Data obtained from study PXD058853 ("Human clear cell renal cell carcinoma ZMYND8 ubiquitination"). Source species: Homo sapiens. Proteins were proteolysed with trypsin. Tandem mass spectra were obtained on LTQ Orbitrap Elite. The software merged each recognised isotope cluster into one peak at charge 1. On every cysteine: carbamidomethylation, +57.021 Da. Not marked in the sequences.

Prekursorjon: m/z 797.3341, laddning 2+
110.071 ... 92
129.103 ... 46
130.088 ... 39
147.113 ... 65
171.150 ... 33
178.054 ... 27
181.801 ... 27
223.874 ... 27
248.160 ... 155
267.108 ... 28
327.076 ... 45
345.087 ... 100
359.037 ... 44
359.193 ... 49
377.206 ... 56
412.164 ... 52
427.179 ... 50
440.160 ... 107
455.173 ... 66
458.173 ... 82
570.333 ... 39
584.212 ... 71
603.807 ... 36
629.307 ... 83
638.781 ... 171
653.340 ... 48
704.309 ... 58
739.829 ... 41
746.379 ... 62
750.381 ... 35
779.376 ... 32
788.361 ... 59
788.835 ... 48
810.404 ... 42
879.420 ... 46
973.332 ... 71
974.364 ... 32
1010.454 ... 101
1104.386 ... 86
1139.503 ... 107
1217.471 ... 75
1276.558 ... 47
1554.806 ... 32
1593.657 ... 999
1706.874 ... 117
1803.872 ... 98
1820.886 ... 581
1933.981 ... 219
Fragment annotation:
mz,ion
147.113,y1
248.160,y2
377.206,y3
750.381,y6
879.420,y7
1010.454,y8
1139.503,y9
1276.558,y10
638.781,y10++
704.309,y11++
739.829,y12++
455.173,b4
584.212,b5
973.332,b8
1104.386,b9
1217.471,b10
129.103,y1-H2O
130.088,y1-NH3
359.193,y3-H2O
427.179,a4
788.835,prec-NH3++
110.071,imm(H)
ID: DAMHEMEEMIETK
ID confidence: 99%
Molecular formula: C64H104N16O25S3
Calculated mass: 1592.6521 Da
Explained intensity: 34%
Bond coverage: 12 of 12
Source protein: Nucleolar protein 14 (NOP14, P78316)
Protein positions: 523-535
Residues the ladder does not order: none